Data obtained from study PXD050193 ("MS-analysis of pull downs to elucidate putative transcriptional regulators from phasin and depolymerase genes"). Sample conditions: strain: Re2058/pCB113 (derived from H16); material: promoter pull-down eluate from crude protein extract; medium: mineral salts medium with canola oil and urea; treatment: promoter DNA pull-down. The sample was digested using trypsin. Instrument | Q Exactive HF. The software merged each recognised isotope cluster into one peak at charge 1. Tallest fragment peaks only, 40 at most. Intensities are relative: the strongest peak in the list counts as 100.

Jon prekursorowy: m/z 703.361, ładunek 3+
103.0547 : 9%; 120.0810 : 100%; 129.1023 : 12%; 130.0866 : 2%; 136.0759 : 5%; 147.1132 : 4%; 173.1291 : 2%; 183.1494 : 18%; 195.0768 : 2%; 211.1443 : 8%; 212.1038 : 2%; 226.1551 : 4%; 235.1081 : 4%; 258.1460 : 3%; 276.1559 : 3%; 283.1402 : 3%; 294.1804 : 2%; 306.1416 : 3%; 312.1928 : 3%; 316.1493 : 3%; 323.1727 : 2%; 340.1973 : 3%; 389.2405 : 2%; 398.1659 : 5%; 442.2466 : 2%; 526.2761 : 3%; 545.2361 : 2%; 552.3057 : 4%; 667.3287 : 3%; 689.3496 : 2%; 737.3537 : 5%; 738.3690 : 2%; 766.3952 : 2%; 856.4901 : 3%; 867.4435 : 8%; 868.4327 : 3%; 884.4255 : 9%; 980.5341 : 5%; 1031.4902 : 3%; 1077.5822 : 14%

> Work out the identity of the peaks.
m/z 120.0810: immonium F
m/z 183.1494: PL-CO internal
m/z 1077.5822: y9
m/z 129.1023: y1-H2O
m/z 884.4255: b8
m/z 211.1443: PL internal
m/z 867.4435: y7
m/z 136.0759: immonium Y
m/z 737.3537: b7
m/z 398.1659: PGQD internal
m/z 980.5341: y8
m/z 226.1551: PK internal
m/z 552.3057: y4
m/z 147.1132: y1
m/z 258.1460: y2-H2O
m/z 283.1402: PGQ internal
m/z 276.1559: y2
m/z 667.3287: y5
m/z 340.1973: b3
m/z 312.1928: PLT internal
m/z 316.1493: TVD internal
m/z 1031.4902: b9
m/z 294.1804: PLT-H2O internal
m/z 130.0866: y1-NH3
m/z 389.2405: y3
m/z 195.0768: b2-NH3
m/z 323.1727: b3-NH3
m/z 545.2361: PGQDF internal
m/z 766.3952: y6
m/z 689.3496: PLTVDY internal
m/z 212.1038: b2

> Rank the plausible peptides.
NPKPGQDFFPLTVDYIEK
Reliability: firm, 99%